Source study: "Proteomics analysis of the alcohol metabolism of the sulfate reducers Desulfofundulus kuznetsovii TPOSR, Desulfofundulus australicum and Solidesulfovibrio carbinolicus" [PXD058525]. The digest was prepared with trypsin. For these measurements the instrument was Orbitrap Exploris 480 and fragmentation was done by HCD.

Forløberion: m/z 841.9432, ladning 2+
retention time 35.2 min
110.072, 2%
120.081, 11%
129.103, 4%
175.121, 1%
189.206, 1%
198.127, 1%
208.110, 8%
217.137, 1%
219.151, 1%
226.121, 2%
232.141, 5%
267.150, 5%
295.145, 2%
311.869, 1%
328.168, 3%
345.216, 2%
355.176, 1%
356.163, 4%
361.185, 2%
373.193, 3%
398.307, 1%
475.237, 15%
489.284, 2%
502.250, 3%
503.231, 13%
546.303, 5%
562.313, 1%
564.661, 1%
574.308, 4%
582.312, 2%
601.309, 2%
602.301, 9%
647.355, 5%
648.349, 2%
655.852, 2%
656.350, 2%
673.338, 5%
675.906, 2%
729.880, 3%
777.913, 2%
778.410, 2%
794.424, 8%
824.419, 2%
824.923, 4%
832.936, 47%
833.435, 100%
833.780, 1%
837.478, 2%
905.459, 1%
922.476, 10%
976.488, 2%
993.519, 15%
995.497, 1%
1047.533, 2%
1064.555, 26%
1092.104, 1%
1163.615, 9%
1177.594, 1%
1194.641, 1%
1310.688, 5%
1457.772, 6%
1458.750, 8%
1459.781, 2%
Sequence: QPFFVAAQFTGKEGR (99%)
Modifications: none; Formula: C78H115N21O21; Bonds covered: 14 of 14; Source protein: ATP synthase subunit beta (atpD, A0A4P6I4U9); Precursor neutral mass: 1681.872 Da; Peptide ends: one end was not made by the enzyme
Peak labels:
- 120.081: imm(F)
- 175.121: y1
- 198.127: a2
- 208.110: b2-H2O
- 226.121: b2
- 232.141: y2
- 267.150: int. FF-CO
- 295.145: int. FF
- 355.176: b3-H2O
- 356.163: b3-NH3
- 361.185: y3
- 373.193: b3
- 489.284: y4
- 502.250: b4-H2O
- 503.231: b4-NH3
- 546.303: y5
- 582.312: y11 2+
- 601.309: b5-H2O
- 602.301: b5-NH3
- 647.355: y6
- 655.852: y12 2+
- 656.350: y12 2+ isotope
- 673.338: b6-NH3
- 777.913: y14 2+
- 778.410: y14 2+ isotope
- 794.424: y7
- 832.936: p-H2O 2+
- 833.435: p-NH3 2+
- 905.459: y8-NH3
- 922.476: y8
- 976.488: y9-NH3
- 993.519: y9
- 1047.533: y10-NH3
- 1064.555: y10
- 1163.615: y11
- 1177.594: b11-NH3
- 1310.688: y12
- 1457.772: y13